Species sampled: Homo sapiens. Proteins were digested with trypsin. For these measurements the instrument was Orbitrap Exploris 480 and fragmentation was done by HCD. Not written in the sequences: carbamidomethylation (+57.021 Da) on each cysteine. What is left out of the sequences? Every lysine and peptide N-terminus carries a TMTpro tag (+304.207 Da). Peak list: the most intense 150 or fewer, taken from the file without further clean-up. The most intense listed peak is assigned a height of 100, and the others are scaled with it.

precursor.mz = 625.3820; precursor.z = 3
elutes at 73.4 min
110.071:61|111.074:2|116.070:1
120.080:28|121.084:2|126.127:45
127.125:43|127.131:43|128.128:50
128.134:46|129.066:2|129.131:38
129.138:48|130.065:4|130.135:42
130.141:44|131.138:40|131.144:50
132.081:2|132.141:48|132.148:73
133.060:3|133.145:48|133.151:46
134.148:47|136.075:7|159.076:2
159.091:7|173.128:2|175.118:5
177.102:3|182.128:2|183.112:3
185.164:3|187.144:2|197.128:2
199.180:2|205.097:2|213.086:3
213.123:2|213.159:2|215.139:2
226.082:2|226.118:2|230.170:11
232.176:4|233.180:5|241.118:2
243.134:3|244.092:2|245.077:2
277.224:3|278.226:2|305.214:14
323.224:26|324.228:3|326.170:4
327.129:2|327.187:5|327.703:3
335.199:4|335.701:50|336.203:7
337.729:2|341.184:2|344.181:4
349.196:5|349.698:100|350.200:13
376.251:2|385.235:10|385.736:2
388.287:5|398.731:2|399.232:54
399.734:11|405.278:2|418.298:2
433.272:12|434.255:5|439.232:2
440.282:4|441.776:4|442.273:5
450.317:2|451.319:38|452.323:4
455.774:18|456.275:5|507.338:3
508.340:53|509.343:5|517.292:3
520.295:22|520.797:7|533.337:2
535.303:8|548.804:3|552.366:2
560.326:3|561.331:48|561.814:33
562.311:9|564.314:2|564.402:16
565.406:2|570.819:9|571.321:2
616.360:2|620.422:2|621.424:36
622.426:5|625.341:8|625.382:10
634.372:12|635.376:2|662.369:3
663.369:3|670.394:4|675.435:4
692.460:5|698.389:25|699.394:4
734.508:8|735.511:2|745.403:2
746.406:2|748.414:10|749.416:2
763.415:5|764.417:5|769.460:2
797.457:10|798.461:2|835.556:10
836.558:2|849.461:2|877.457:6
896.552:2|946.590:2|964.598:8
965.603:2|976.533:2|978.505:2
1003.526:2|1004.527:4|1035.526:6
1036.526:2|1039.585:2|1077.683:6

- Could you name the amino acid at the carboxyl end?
  Lysine [K].

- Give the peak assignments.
  349.698 [b3++], 132.148 [tag reporter], 110.071 [H immonium], 399.232 [b4++], 508.340 [y2], 128.128 [tag reporter], 131.144 [tag reporter], 561.331 [b2], 132.141 [tag reporter], 133.145 [tag reporter], 129.138 [tag reporter], 134.148 [tag reporter], 133.151 [tag reporter], 128.134 [tag reporter], 126.127 [tag reporter], 130.141 [tag reporter], 127.125 [tag reporter], 127.131 [tag reporter], 130.135 [tag reporter], 131.138 [tag reporter], 129.131 [tag reporter], 451.319 [y1], 621.424 [y3], 561.814 [b7-H2O++], 698.389 [b3], 520.295 [b6++], 455.774 [b5++], 305.214 [whole tag], 350.200 [b3++ iso1], 433.272 [b1], 399.734 [b4++ iso1], 835.556 [y5], 625.382 [p+++], 797.457 [b4], 570.819 [b7++], 562.311 [b7-H2O++ iso1], 734.508 [y4], 964.598 [y6], 520.797 [b6++ iso1], 1077.683 [y7], 509.343 [y2 iso1], 456.275 [b5++ iso1], 622.426 [y3 iso1], 699.394 [b3 iso1], 452.323 [y1 iso1], 670.394 [a3], 344.181 [internal IET], 326.170 [internal IET-H2O], 243.134 [internal IE], 185.164 [internal VI-CO], 341.184 [b3-NH3++], 533.337 [a2], 187.144 [internal TL-CO], 111.074 [H immonium iso1], 798.461 [b4 iso1], 769.460 [a4], 571.321 [b7++ iso1], 197.128 [internal TL-H2O], 946.590 [y6-H2O], 965.603 [y6 iso1], 836.558 [y5 iso1], 213.159 [internal VI], 735.511 [y4 iso1], 215.139 [internal TL], 405.278 [a1], 1039.585 [b6]

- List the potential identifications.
  - QQHVIETLIGK 99%

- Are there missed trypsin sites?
  No.

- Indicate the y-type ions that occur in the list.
  y1, y2, y3, y4, y5, y6 and y7.

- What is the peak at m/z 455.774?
  You are looking at b5++ at m/z 455.774, which corresponds to the first 5 residues (QQHVI), charge 2+.